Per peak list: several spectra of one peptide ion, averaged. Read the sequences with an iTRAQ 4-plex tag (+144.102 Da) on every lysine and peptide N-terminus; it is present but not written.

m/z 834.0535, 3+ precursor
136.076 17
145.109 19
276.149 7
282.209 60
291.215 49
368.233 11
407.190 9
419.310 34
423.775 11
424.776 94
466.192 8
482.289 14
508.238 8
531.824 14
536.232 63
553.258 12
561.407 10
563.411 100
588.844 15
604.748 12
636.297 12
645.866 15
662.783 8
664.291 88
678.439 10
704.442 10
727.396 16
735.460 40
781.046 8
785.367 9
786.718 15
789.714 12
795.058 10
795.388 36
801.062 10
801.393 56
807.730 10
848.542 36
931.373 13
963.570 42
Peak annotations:
m/z 563.41: y2
m/z 424.78: y5(2+)
m/z 664.29: b4
m/z 536.23: b3
m/z 282.21: y2(2+)
m/z 801.39: parent-98(3+)
m/z 291.22: y1
m/z 963.57: y6
m/z 735.46: y4
m/z 848.54: y5
m/z 145.11: whole tag
m/z 136.08: imm Y
m/z 727.40: y10(2+)
m/z 588.84: y8(2+)
m/z 645.87: y9(2+)
m/z 531.82: y7(2+)
m/z 482.29: y6(2+)
m/z 636.30: a4
m/z 368.23: y4(2+)
m/z 678.44: y3
m/z 407.19: b2
m/z 508.24: a3
m/z 276.15: b1
Likeliest peptide: MMEQTS[Phospho]DYNNVDLGDKK
Probability correct: 0.70
Other possibilities: MMEQT[Phospho]SDYNNVDLGDKK, 0.25
The peaks do not settle the modification site.

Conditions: The specimen is from Plasmodium falciparum. Which fragmentation method? HCD.